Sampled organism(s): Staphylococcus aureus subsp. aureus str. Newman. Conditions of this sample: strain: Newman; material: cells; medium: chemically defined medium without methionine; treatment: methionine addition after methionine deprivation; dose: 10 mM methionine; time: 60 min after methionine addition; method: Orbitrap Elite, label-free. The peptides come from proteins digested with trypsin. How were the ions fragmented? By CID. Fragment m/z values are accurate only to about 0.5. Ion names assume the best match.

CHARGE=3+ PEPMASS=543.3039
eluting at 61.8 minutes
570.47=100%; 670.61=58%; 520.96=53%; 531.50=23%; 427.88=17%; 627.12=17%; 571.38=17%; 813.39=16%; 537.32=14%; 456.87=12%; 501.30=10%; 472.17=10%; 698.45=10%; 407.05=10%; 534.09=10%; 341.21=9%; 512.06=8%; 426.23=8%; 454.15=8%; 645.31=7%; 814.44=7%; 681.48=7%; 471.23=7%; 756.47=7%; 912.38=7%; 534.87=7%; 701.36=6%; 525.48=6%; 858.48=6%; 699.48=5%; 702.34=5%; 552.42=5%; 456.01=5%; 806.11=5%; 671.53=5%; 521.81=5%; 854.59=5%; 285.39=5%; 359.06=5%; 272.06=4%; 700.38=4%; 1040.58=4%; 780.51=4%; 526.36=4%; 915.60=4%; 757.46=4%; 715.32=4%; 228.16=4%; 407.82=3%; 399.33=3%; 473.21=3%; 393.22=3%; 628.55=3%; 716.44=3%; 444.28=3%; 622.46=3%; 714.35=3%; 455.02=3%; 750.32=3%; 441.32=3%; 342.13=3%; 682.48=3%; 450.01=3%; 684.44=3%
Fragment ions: y_5 or y_10^2 = 570.47; y_12^2 = 670.61; y_9^2 = 520.96; y_8^2 = 427.88; y_11^2 = 627.12; b_7-18 = 813.39; p-18^3 = 537.32; b_8-18^2 = 456.87; b_4-17 = 472.17; y_6 = 698.45; b_7-18^2 = 407.05; b_7-18 isotope = 814.44; y_6-17 = 681.48; b_4-18 = 471.23; y_6 isotope = 699.48; y_5-18 = 552.42; y_8 = 854.59; b_3-17 = 359.06; b_2-17 = 272.06; y_7^2 = 399.33; y_6-17 isotope = 682.48
Candidate: QC[Carbamidomethyl]SIVWGVQPVVKK
Confidence in the match: 99%
Chemical formula: C74H122N20O19S | Theoretical neutral mass: 1626.8916 Da | Explained intensity: 60% | Protein: Pyruvate kinase (pyk, Q99TG5) | Residues: 409-422 | Precursor neutral mass: 1626.890 Da